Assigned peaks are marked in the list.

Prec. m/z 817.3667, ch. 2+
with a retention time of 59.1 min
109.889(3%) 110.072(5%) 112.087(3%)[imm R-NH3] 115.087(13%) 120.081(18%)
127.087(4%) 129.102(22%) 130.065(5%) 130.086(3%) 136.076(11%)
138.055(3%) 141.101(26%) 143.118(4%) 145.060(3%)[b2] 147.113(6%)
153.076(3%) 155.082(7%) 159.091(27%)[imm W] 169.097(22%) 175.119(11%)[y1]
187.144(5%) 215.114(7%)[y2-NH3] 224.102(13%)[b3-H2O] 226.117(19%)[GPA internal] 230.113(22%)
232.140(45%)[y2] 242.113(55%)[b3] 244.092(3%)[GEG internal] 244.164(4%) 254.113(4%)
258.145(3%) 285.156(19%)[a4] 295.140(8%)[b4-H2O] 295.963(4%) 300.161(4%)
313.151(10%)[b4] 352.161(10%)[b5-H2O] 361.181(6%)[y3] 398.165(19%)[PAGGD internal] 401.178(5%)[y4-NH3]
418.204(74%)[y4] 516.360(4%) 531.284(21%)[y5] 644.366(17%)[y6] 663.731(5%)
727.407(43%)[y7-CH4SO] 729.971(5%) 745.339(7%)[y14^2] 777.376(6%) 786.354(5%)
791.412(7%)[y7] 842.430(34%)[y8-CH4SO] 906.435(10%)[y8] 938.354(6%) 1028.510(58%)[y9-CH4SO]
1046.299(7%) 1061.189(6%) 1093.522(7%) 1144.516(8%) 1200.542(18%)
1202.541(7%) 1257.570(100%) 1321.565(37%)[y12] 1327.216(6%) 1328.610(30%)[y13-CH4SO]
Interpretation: SGPAGGDWDM[Oxidation]LIGEGR (firm, 99%)
Mods: oxidation on M10 | Chemical formula: C68H104N20O25S | Precursor mass error: -0.8 ppm | Precursor neutral mass: 1632.719 Da | Residues whose order the peaks leave open: S1-G2, G5-W8

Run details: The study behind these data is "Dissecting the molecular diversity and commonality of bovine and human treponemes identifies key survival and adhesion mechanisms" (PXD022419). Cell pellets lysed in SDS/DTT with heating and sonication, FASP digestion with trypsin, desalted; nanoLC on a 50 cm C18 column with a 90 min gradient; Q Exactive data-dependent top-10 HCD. Sample details: material: cell pellet. Digestion protease: trypsin. The data come from Q Exactive.